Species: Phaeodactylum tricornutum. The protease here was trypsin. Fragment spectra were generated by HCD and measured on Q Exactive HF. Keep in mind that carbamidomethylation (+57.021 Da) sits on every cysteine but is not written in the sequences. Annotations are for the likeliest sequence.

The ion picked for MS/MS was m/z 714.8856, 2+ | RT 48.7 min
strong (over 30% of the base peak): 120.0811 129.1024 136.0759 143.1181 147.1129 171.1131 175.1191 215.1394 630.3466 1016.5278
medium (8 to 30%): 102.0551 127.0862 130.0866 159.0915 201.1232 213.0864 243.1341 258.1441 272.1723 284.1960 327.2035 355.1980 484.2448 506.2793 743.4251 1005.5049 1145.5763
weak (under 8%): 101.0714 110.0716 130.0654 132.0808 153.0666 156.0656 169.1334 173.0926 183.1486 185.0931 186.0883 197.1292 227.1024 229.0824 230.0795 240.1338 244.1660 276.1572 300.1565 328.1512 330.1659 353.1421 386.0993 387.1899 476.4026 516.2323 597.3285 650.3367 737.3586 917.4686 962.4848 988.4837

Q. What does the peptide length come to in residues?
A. Number of residues: 14.

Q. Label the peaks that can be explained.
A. 147.1129 is y1, 276.1572 is y2, 630.3466 is y6, 743.4251 is y7, 1016.5278 is y10, 1145.5763 is y11, 171.1131 is b2, 284.1960 is b3, 129.1024 is y1-H2O, 130.0866 is y1-NH3, 258.1441 is y2-H2O, 143.1181 is a2, 185.0931 is int(PS), 215.1394 is int(LE-CO), 243.1341 is int(LE), 300.1565 is int(LEG), 330.1659 is int(SEL), 355.1980 is int(LPSG), 387.1899 is int(LEGS), 484.2448 is int(PSGIE), 102.0551 is imm E

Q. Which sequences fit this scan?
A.
  AVLEGSELPSGIEK, near certain